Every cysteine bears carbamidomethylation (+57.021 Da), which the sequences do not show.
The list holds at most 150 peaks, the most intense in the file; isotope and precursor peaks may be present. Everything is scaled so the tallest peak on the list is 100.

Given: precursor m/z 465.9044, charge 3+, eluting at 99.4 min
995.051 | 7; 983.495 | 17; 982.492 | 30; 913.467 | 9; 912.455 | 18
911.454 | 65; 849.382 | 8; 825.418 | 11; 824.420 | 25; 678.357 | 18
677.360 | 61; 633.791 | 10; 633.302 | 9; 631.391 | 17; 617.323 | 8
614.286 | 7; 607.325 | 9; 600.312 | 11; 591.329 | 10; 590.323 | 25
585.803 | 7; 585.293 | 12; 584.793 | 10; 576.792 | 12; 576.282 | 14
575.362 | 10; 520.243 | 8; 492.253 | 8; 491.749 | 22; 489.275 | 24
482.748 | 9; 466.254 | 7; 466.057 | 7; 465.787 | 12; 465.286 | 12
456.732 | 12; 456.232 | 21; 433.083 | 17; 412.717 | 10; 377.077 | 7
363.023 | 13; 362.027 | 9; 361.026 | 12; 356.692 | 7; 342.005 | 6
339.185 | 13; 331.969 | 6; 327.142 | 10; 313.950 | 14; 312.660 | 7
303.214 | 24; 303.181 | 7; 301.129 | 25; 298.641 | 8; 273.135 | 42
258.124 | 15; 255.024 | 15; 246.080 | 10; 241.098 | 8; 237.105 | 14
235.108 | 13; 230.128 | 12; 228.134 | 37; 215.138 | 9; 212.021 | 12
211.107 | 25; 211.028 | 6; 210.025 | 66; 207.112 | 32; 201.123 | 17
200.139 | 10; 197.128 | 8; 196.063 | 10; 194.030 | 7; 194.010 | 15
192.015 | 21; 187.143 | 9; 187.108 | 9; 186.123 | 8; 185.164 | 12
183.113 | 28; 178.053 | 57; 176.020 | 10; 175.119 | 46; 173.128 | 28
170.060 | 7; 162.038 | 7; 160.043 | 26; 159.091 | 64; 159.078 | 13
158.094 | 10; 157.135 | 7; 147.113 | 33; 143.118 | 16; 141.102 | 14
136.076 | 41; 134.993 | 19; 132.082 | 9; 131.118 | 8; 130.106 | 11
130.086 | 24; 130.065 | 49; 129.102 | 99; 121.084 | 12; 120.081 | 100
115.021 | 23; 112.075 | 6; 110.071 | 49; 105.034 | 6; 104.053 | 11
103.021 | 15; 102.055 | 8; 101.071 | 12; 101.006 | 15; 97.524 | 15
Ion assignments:
175.119: y1 +R
303.214: y2 +K
489.275: y4 +GE
590.323: y5 +T
677.360: y6 +S
339.185: y6^2
824.420: y7 +F
412.717: y7^2
911.454: y8 +S
456.232: y8^2
982.492: y9 +A
491.749: y9^2
584.793: y10^2 +W
228.134: b2 +LN
158.094: y1-NH3
482.748: y9-H2O^2
576.282: y10-NH3^2
633.302: y11-NH3^2
211.107: b2-NH3
200.139: a2
102.055: immonium E
120.081: immonium F
159.091: immonium W
121.084: immonium F M+1
456.732: y8^2 M+1
492.253: y9^2 M+1
585.293: y10^2 M+1
591.329: y5 M+1
678.357: y6 M+1
825.418: y7 M+1
912.455: y8 M+1
913.467: y8 M+2
983.495: y9 M+1
Candidate: LNWASFSTGEKR
P(correct): 0.50
Competing matches: INWASFSTGEKR (0.50)
The sequence fits with Ile and with Leu.
Neutral mass: 1394.691 Da

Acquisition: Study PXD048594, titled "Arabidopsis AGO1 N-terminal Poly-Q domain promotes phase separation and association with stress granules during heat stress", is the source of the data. The sample was prepared from Arabidopsis thaliana. Sample details: material: seedlings, GFP immunoprecipitate. The sample was digested using trypsin. The experiment used Q Exactive Plus as its mass spectrometer.